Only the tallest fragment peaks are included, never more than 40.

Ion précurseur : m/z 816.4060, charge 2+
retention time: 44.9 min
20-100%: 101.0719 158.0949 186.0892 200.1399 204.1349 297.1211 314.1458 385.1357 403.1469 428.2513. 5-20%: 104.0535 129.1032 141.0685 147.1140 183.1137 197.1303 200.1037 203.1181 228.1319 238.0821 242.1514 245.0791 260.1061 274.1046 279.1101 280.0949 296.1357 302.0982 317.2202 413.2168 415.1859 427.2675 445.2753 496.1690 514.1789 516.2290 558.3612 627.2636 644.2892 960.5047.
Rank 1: NAQVMQTGDEIQIGK 99%
Monoisotopic mass: 1630.7985 Da
Intensity explained: 72%
Backbone bonds with an ion: 9 of 14
Protein's organism: Corynebacterium glutamicum
Order not fixed by the main ion series: N1-A2, M5-Q6, T7-E10
Ions assigned: immonium Q 101.0719, immonium M 104.0535, y1-18 129.1032, y1 147.1140, a2 158.0949, b2 186.0892, int(AQ) 200.1037, y2 204.1349, int(IQ) 242.1514, int(DE) 245.0791, int(MQ) 260.1061, int(TGD) 274.1046, b3-18 296.1357, b3-17 297.1211, int(GDE) 302.0982, b3 314.1458, y3 317.2202, int(TGDE) 403.1469, b4 413.2168, int(GDEI) 415.1859, y4-18 427.2675, y4-17 428.2513, y4 445.2753, y5 558.3612, y9 960.5047

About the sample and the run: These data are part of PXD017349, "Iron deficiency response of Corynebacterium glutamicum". Taxon: Corynebacterium glutamicum ATCC 13032. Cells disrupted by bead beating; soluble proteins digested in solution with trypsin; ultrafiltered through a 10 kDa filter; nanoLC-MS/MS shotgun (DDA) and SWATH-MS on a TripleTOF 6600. Sample details: strain: ATCC 13032; genotype: wild type; material: cells; medium: glucose minimal medium; time: late exponential phase; treatment: regular iron; dose: 36 µM iron. The proteins had been digested by trypsin. What were the spectra measured on? TripleTOF 6600.